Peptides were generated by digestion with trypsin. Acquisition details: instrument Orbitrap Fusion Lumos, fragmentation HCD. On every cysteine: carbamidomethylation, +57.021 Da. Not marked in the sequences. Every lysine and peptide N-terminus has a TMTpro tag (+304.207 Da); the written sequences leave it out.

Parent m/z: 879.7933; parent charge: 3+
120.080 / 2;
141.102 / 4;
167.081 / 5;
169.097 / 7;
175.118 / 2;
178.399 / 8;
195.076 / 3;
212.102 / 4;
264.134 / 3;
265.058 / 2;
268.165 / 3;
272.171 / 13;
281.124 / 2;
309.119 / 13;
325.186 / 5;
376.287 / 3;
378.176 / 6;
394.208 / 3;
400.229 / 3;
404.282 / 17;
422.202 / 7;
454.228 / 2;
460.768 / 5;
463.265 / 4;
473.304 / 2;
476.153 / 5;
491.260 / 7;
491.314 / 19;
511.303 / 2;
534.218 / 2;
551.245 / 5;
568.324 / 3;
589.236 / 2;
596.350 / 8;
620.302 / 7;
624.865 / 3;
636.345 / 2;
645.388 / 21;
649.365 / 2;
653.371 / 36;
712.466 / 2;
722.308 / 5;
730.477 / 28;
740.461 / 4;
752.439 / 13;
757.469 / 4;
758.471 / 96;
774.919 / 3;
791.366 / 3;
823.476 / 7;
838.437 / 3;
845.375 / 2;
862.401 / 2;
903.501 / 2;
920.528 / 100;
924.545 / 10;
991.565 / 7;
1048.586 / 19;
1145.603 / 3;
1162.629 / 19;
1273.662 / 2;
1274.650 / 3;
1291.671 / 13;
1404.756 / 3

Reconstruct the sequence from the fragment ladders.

Taking the precursor at m/z 879.7933 with its charge of 3+, we get a neutral mass of 2636.358 Da.

Reading the y ions from the C-terminus, with water plus a proton (19.018) as the start:
y1 175.118: +156.100 = R
y2 272.171: +97.053 = P
y3 400.229: +128.058 = Q
y5 596.350: +196.121 = tentatively P + V, order unknown
y6 653.371: +57.021 = G
y7 752.439: +99.068 = V
y8 823.476: +71.037 = A
y9 920.528: +97.052 = P
y10 991.565: +71.037 = A
y11 1048.586: +57.021 = G
y12 1162.629: +114.043 = N
y13 1291.671: +129.042 = E
y14 1404.756: +113.085 = L/I
Between the last y ion and the whole peptide (MH+): 1232.61 = a gap (residues unknown)

Starting from a proton (1.007), the b series reads from the N-terminus:
b1 404.282: +403.275 = V with the terminal +304.21
b2 491.314: +87.032 = S
b4 645.388: +154.074 = tentatively G + P, order unknown
b5 758.471: +113.083 = L/I

Given the precursor mass, the b ion at 758.471 and the y ion at 1404.756 break bonds that are 475.15 apart: a gap (residues unknown)

Combined: VS[154.074 Da]L[475.15 Da]LENGAPAVG[196.121 Da]QPR. These steps give only the mass of each gap. Any L could be I.

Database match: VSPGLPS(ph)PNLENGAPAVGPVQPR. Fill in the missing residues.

154.074 = PG (calculated 154.074)
475.15 = PS(ph)PN (calculated 475.147)
196.121 = PV (calculated 196.121)
Calculated mass 2636.365 Da; observed 2636.358 Da.

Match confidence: near certain
Ions assigned: 141.10: internal AP-CO; 169.10: internal AP; 175.12: y1; 212.10: internal PN; 265.06: internal PS(ph); 268.17: internal PGL; 272.17: y2; 325.19: internal PNL; 376.29: a1; 400.23: y3; 404.28: b1; 454.23: internal PNLE; 460.77: y9 2+; 473.30: b2-H2O; 476.15: internal PS(ph)PN; 491.31: b2; 589.24: internal PS(ph)PNL; 596.35: y5; 636.35: y6-NH3; 645.39: b4; 653.37: y6; 730.48: a5; 740.46: b5-H2O; 752.44: y7; 758.47: b5; 823.48: y8; 903.50: y9-NH3; 920.53: y9; 924.55: b7-H3PO4; 991.57: y10; 1048.59: y11; 1145.60: y12-NH3; 1162.63: y12; 1273.66: y13-H2O; 1274.65: y13-NH3; 1291.67: y13; 1404.76: y14